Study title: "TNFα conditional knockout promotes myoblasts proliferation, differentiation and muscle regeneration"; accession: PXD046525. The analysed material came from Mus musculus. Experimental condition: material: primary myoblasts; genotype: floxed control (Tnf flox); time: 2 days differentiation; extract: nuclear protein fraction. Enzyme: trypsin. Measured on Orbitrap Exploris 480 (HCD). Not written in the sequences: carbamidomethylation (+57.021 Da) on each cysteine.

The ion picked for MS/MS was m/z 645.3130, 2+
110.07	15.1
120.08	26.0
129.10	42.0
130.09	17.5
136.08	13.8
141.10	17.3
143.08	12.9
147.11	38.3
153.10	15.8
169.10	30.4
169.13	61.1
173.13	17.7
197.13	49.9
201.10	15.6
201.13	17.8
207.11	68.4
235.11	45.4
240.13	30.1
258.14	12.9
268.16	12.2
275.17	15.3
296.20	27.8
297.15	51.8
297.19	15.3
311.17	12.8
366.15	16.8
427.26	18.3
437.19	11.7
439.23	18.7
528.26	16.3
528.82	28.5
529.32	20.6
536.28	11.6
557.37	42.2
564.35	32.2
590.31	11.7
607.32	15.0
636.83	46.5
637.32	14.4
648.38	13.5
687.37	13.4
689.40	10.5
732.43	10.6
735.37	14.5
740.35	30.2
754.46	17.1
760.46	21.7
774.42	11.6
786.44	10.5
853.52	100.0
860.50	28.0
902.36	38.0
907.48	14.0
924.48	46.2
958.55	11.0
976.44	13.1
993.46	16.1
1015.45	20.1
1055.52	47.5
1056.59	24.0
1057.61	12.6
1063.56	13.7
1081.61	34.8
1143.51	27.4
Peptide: SFMALSQDIQK + a sodium ion in place of a proton (+21.982 Da) (site open)
Assignment confidence: good
Source protein: Caprin-1 (Caprin1, Q60865) | Residues: 113-123 | Species: Mus musculus | Observed mass: 1288.611 Da
Peak labels: 207.11 [a2]; 1055.52 [y9]; 924.48 [y8]; 235.11 [b2]; 129.10 [y1-H2O]; 147.11 [y1]; 902.36 [b8]; 740.35 [y6]; 1143.51 [b10]; 120.08 [immonium F]; 1015.45 [b9]; 130.09 [y1-NH3]; 366.15 [b3]; 528.26 [y9^2]; 275.17 [y2]; 258.14 [y2-NH3]; 437.19 [b4]